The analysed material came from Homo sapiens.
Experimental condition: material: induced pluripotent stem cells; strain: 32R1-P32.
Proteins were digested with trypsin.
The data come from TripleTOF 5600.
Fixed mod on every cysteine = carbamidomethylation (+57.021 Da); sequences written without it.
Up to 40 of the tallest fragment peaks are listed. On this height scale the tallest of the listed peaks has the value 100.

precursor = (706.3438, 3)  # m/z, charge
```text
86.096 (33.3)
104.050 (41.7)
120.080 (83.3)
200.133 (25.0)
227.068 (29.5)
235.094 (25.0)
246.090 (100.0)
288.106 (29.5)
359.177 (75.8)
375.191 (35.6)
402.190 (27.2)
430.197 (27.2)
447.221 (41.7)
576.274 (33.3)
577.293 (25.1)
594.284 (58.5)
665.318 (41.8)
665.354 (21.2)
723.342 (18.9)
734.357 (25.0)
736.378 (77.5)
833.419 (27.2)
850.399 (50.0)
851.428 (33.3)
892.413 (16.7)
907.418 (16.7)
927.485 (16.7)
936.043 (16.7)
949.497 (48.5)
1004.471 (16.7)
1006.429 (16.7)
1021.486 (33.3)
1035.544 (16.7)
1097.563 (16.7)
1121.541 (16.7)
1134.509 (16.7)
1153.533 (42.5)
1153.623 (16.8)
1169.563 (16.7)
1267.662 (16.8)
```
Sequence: MNLASSFVNGFVNAAFGQDK
ID confidence: strong, 90%
PTMs: none; Calculated mass: 2116.0048 Da; Cleavages seen: 8 of 19; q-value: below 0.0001; Protein: 26S proteasome non-ATPase regulatory subunit 2 (PSMD2, Q13200); Position in protein: 370-389; Taxon: Homo sapiens; Stretches of unproven order: M1-N2, A4-V8, F11-A14, G17-K20
Peaks accounted for:
Imm-L/I	86.096
Imm-F	120.080
b2+	246.090
b3+	359.177
y4-NH3+	430.197
y4+	447.221
y5-H2O+	576.274
y11++	577.293
y5+	594.284
y6+	665.318
b8+	850.399
b10-NH3+	1004.471
b10+	1021.486